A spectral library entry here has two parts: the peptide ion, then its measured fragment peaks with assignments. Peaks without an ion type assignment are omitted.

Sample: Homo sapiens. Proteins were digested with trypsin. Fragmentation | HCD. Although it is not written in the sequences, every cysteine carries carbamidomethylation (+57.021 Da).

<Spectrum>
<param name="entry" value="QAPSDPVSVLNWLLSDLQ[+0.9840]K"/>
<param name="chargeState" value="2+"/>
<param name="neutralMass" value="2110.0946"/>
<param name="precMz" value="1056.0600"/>
<mz>129.102 130.087 147.113 157.097 159.091 169.133 172.108 182.092 183.076 185.092 197.128 200.103 201.123 258.144 266.149 276.155 282.108 284.160 297.156 300.119 312.155 383.227 389.240 397.173 414.214 481.204 482.191 496.240 504.268 579.240 591.297 678.313 704.383 806.950 807.452 817.473 956.504 957.008 1047.041 1117.583 1230.675 1416.774 1612.897</mz>
<abundance>4 8 11 5 3 33 15 17 2 3 13 12 2 5 10 5 37 12 4 100 4 5 10 5 3 40 18 18 4 13 27 9 26 5 8 17 14 18 15 21 34 28 31</abundance>
<label>"y1-H2O+" "y1-NH3+" "y1+" "internal-PS-CO" "imm. W" "internal-PV-CO" "a2+" "b2-H2O+" "b2-NH3+" "internal-PS" "internal-PV" "b2+" "internal-LS" "y2-H2O+" "internal-PVS-H2O" "y2+" "internal-PSD-H2O" "internal-PVS" "b3+" "internal-PSD" "internal-DPV" "internal-PVSV" "y3+" "internal-PSDP" "internal-LNW" "b5-H2O+" "b5-NH3+" "internal-PSDPV" "y4+" "b6-NH3+" "y5+" "b7-NH3+" "y6+" "y14++" "y14++ 13C" "y7+" "y17++" "y17++ 13C" "precursor-H2O++" "y9+" "y10+" "y12+" "y14+"</label>
</Spectrum>
Reliability: 0.99

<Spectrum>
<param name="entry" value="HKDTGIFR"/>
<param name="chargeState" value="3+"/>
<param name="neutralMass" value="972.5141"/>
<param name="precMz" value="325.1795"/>
<mz>110.072 112.087 120.081 157.109 158.093 161.598 175.120 182.093 191.099 218.140 232.617 248.153 249.135 261.128 266.162 305.162 322.189 363.179 381.189 418.247 435.273 464.228 475.267 492.295 521.249 539.260 593.347</mz>
<abundance>31 1 14 3 9 1 30 2 3 2 5 6 2 3 8 19 100 6 4 1 19 2 2 22 7 6 3</abundance>
<label>"imm. H" "imm. R-NH3" "imm. F" "y1-H2O+" "y1-NH3+" "y2++" "y1+" "b3-H2O++" "b3++" "y3++" "b4-H2O++" "b2-H2O+" "b2-NH3+" "b5-H2O++" "b2+" "y2-NH3+" "y2+" "b3-H2O+" "b3+" "y3-NH3+" "y3+" "b4-H2O+" "y4-NH3+" "y4+" "b5-H2O+" "b5+" "y5+"</label>
</Spectrum>
Reliability: 0.99

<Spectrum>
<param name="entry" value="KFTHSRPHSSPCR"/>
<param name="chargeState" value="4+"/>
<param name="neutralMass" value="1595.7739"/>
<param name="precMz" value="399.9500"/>
<mz>110.072 120.081 158.092 175.120 216.605 260.121 335.149 407.528 415.177 432.204 441.212 487.754 490.234 496.265 519.235 533.256 542.260 601.784 602.278 606.267 610.791 661.309</mz>
<abundance>45 32 6 37 29 4 18 36 6 100 18 20 19 12 29 6 53 7 4 20 33 13</abundance>
<label>"imm. H" "imm. F" "y1-NH3+" "y1+" "y3++" "y4++" "y2+" "y10+++" "y3-NH3+" "y3+" "y11+++" "b8-NH3++" "y12+++" "b8++" "y4+" "y9-H2O++" "y9++" "y10-H2O++" "y10-NH3++" "y5+" "y10++" "y11++"</label>
</Spectrum>
Reliability: 0.99